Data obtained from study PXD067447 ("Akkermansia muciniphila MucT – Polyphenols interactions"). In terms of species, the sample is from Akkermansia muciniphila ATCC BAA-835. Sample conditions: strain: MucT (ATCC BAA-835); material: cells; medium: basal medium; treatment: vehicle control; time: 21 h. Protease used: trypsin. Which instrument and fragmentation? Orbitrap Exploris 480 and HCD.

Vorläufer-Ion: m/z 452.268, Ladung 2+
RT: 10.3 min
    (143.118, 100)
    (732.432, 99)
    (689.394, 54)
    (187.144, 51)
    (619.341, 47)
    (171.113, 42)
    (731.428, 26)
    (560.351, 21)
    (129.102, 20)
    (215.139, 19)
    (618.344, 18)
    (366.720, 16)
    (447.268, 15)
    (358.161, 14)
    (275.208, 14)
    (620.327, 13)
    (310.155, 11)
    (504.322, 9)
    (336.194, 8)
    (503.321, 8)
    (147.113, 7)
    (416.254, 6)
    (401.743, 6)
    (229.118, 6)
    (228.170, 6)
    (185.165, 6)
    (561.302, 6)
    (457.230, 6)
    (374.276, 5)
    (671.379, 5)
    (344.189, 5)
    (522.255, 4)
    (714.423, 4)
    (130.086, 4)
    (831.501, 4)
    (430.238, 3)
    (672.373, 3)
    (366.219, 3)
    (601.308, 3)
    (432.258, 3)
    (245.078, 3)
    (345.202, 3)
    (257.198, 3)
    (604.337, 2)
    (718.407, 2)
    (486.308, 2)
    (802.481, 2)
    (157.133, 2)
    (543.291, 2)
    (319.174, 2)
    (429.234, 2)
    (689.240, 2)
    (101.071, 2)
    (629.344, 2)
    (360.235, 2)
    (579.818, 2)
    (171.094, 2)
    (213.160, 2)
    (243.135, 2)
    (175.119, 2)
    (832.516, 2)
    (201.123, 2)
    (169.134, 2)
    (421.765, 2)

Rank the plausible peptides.
TLELSGRK
Confidence: confident, 99%

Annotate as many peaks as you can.
y1-H2O 129.102
y1-NH3 130.086
y1 147.113
a2 187.144
b2 215.139
y6-H2O²⁺ 336.194
y6²⁺ 345.202
y3 360.235
y7²⁺ 401.743
y4-NH3 430.238
y4 447.268
y5 560.351
y6-H2O 671.379
y6-NH3 672.373
y6 689.394
y7 802.481
Likely co-fragmented peptide: AVIDEVKK [z=2] - b2 171.113, y2 275.208, y3 374.276, y4 503.321, y5 618.344, y6 731.428